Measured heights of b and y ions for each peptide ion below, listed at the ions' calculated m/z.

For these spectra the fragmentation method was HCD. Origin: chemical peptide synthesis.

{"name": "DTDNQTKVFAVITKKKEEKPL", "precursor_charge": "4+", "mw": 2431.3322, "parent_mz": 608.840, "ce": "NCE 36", "moz": [132.102, 217.082, 229.155, 332.109, 357.250, 436.266, 438.278, 446.152, 486.292, 500.314, 510.980, 550.837, 574.210, 607.379, 615.335, 656.914, 675.258, 692.432, 701.084, 717.367, 739.426, 743.430, 765.966, 815.501, 871.525, 879.548, 902.421, 930.072, 1100.667, 1213.751], "int": [6, 31, 100, 2, 4, 3, 3, 2, 3, 4, 2, 16, 3, 14, 4, 13, 3, 16, 4, 2, 14, 7, 15, 8, 9, 3, 7, 3, 8, 2], "annotation": ["y1", "b2", "y2", "b3", "y3", "y7^2", "y11^3", "b4", "y4", "y8^2", "y13^3", "y9^2", "b5", "y10^2", "y5", "y11^2", "b6", "y12^2", "y18^3", "b13^2", "y19^3", "y6", "y13^2", "y14^2", "y7", "y15^2", "b8", "y16^2", "y9", "y10"]}

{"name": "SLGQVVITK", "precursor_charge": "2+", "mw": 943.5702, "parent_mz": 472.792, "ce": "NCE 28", "moz": [147.113, 201.123, 248.160, 258.145, 344.224, 361.245, 372.734, 386.203, 429.276, 460.313, 485.272, 559.381, 584.340, 687.440, 697.424, 744.461, 857.545], "int": [3, 24, 8, 3, 1, 9, 1, 2, 3, 9, 2, 14, 1, 6, 1, 100, 1], "annotation": ["y1", "b2", "y2", "b3", "y6^2", "y3", "y7^2", "b4", "y8^2", "y4", "b5", "y5", "b6", "y6", "b7", "y7", "y8"]}

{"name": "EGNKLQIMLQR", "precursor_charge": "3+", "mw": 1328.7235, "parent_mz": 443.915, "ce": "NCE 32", "moz": [175.119, 187.071, 208.634, 274.155, 303.178, 416.262, 429.209, 515.315, 547.302, 660.386, 670.352, 783.436, 788.445, 901.529], "int": [37, 4, 2, 2, 29, 89, 2, 2, 100, 37, 5, 1, 9, 4], "annotation": ["y1", "b2", "y3^2", "y4^2", "y2", "y3", "b4", "y8^2", "y4", "y5", "b6", "b7", "y6", "y7"]}

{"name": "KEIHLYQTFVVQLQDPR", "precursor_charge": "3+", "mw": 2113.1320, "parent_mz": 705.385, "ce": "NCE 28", "moz": [175.119, 272.172, 387.199, 428.238, 456.751, 507.274, 508.288, 515.257, 580.809, 621.372, 628.341, 630.343, 679.877, 743.906, 756.400, 784.435, 800.448, 855.468, 912.494, 921.991, 954.537, 1013.541, 1101.605, 1160.610, 1202.653, 1259.678, 1358.747], "int": [4, 100, 2, 4, 7, 15, 6, 18, 31, 9, 30, 33, 15, 9, 40, 5, 6, 46, 6, 4, 21, 8, 4, 10, 2, 11, 6], "annotation": ["y1", "y2", "y3", "y7^2", "b7^2", "b8^2", "b4", "y4", "b9^2", "b5", "y5", "b10^2", "b11^2", "b12^2", "y6", "b6", "b13^2", "y7", "b7", "b15^2", "y8", "b8", "y9", "b9", "y10", "b10", "b11"]}

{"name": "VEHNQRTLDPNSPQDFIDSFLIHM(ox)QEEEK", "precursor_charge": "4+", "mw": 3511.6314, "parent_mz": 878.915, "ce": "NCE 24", "moz": [147.113, 229.118, 276.155, 366.177, 433.217, 473.700, 480.220, 489.759, 547.273, 577.940, 586.784, 595.799, 652.821, 696.337, 703.835, 707.998, 732.010, 764.380, 807.374, 808.892, 817.890, 856.422, 865.427, 866.406, 891.424, 902.109, 939.940, 946.393, 948.938, 978.512, 996.482, 1049.828, 1053.996, 1059.478, 1061.494, 1079.835, 1093.538, 1095.514, 1097.512, 1105.010, 1162.031, 1172.562, 1210.557, 1391.666], "int": [5, 6, 10, 12, 12, 8, 3, 5, 100, 3, 3, 3, 12, 32, 7, 30, 3, 3, 26, 3, 9, 9, 7, 14, 6, 4, 7, 10, 8, 5, 7, 9, 5, 7, 31, 6, 27, 11, 5, 6, 4, 7, 39, 4], "annotation": ["y1", "b2", "y2", "b3", "b7^2", "y7^2", "b4", "b8^2", "b9^2", "b15^3", "y9^2", "b10^2", "b11^2", "b12^2", "y11^2", "y17^3", "b19^3", "b6", "y20^3", "b14^2", "y13^2", "b22^3", "b7", "b15^2", "y14^2", "b23^3", "b16^2", "y7", "y15^2", "b8", "b17^2", "y26^3", "b18^2", "y8", "y17^2", "b27^3", "b9", "y27^3", "b19^2", "y18^2", "y19^2", "y9", "y20^2", "b12"]}

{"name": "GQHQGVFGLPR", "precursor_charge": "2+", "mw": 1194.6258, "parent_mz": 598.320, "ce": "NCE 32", "moz": [175.119, 186.087, 272.172, 323.146, 385.256, 437.251, 442.277, 451.205, 505.780, 508.226, 589.346, 607.295, 688.414, 745.436, 754.363, 811.385, 873.494, 924.469, 1010.553], "int": [14, 12, 23, 41, 3, 5, 18, 18, 100, 5, 33, 12, 8, 100, 4, 4, 66, 4, 18], "annotation": ["y1", "b2", "y2", "b3", "y3", "y8^2", "y4", "b4", "y9^2", "b5", "y5", "b6", "y6", "y7", "b7", "b8", "y8", "b9", "y9"]}

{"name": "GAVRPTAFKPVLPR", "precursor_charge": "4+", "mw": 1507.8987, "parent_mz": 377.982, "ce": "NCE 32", "moz": [129.066, 175.119, 272.172, 291.192, 384.235, 385.256, 481.288, 484.324, 581.377, 709.472], "int": [12, 15, 21, 25, 4, 24, 3, 26, 100, 4], "annotation": ["b2", "y1", "y2", "y5^2", "b4", "y3", "b5", "y4", "y5", "y6"]}

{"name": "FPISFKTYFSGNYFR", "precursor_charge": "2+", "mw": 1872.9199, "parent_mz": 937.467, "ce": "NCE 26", "moz": [175.119, 245.128, 358.213, 445.245, 485.251, 592.313, 656.315, 720.408, 743.347, 758.865, 815.407, 863.933, 890.416, 984.519, 1053.479, 1154.526, 1282.621, 1516.722], "int": [9, 21, 34, 21, 10, 13, 17, 49, 31, 52, 14, 62, 56, 12, 50, 100, 51, 20], "annotation": ["y1", "b2", "b3", "b4", "y3", "b5", "y5", "b6", "y6", "y12^2", "y13^2", "y14^2", "y7", "b8", "y8", "y9", "y10", "y12"]}

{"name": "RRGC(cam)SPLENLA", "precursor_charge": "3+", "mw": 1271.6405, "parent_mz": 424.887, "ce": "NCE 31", "moz": [203.139, 265.634, 309.150, 357.677, 414.219, 478.740, 535.762, 592.304, 956.473], "int": [3, 1, 10, 3, 31, 73, 100, 2, 2], "annotation": ["y2", "b4^2", "b5^2", "b6^2", "b7^2", "b8^2", "b9^2", "b10^2", "b8"]}

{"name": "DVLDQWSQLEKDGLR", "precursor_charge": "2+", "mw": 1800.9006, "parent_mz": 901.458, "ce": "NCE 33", "moz": [175.119, 215.103, 288.203, 328.187, 345.224, 443.214, 460.251, 523.285, 571.272, 588.346, 616.325, 671.836, 680.354, 717.389, 729.349, 737.868, 757.352, 794.410, 830.473, 843.944, 958.532, 972.442, 1045.564, 1085.526, 1231.643, 1342.664, 1359.702, 1457.691, 1474.729, 1587.812], "int": [14, 57, 1, 20, 67, 19, 24, 6, 12, 26, 13, 32, 19, 29, 7, 23, 11, 32, 28, 5, 24, 1, 100, 2, 53, 8, 15, 8, 18, 4], "annotation": ["y1", "b2", "y2", "b3", "y3", "b4", "y4", "y9^2", "b5", "y5", "y10^2", "b11^2", "y11^2", "y6", "b12^2", "y12^2", "b6", "y13^2", "y7", "y14^2", "y8", "b8", "y9", "b9", "y10", "b11", "y11", "b12", "y12", "y13"]}

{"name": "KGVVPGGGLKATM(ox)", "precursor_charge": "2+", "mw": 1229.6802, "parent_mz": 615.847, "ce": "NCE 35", "moz": [166.053, 186.124, 267.101, 285.192, 338.138, 384.261, 424.221, 447.282, 466.233, 473.755, 482.801, 533.324, 538.335, 579.317, 595.356, 636.339, 652.378, 693.360, 750.381, 765.462, 847.434, 893.557, 946.503, 964.594, 1102.593], "int": [51, 9, 23, 47, 5, 100, 13, 1, 14, 1, 5, 4, 1, 2, 1, 2, 2, 5, 9, 12, 76, 4, 5, 3, 2], "annotation": ["y1", "b2", "y2", "b3", "y3", "b4", "y9^2", "b10^2", "y4", "y10^2", "b11^2", "b12^2", "b6", "y5", "b7", "y6", "b8", "y7", "y8", "b9", "y9", "b10", "y10", "b11", "y12"]}

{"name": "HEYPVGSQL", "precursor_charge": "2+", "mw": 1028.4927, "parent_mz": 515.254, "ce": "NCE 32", "moz": [132.102, 260.160, 264.116, 267.109, 313.650, 342.161, 430.172, 527.225, 626.293, 683.315, 770.347, 898.405], "int": [31, 8, 37, 49, 9, 7, 100, 11, 51, 44, 18, 11], "annotation": ["y1", "y2", "b4^2", "b2", "b5^2", "b6^2", "b3", "b4", "b5", "b6", "b7", "b8"]}

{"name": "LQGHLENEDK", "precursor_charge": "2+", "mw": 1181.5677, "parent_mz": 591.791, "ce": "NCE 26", "moz": [147.113, 242.150, 262.140, 299.171, 436.230, 442.709, 471.220, 505.225, 535.249, 549.314, 634.268, 678.357, 747.352, 792.400, 884.411, 921.442, 941.432, 1036.469, 1069.491], "int": [13, 38, 25, 7, 13, 12, 36, 10, 36, 11, 15, 7, 27, 3, 14, 18, 100, 17, 3], "annotation": ["y1", "b2", "y2", "b3", "b4", "y7^2", "y8^2", "y4", "y9^2", "b5", "y5", "b6", "y6", "b7", "y7", "b8", "y8", "b9", "y9"]}